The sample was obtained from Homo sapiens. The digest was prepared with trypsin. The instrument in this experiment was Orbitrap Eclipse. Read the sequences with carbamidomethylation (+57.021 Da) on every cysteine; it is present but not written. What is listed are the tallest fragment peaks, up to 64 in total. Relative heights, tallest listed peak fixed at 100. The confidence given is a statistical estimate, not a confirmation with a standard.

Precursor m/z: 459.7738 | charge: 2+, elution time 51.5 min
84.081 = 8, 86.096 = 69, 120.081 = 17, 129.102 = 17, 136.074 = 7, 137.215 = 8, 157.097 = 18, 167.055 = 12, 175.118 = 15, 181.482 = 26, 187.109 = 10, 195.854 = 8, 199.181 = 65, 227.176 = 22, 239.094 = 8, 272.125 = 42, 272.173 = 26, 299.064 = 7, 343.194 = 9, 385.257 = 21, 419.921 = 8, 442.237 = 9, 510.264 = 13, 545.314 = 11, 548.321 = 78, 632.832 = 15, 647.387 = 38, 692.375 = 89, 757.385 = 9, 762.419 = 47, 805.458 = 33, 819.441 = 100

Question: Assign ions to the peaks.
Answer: [(86.10, "immonium L/I"), (120.08, "immonium F"), (175.12, "y1"), (199.18, "a2"), (227.18, "b2"), (272.17, "y2"), (692.38, "y6"), (805.46, "y7")]

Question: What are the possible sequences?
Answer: LLSSFVPR (confidence 95%)
Probably mixed in: VGDVYIPR, charge 2, m/z 459.76; its peaks: b2 157.10, b3 272.13, y3 385.26, y4 548.32, y5 647.39, y6 762.42, y7 819.44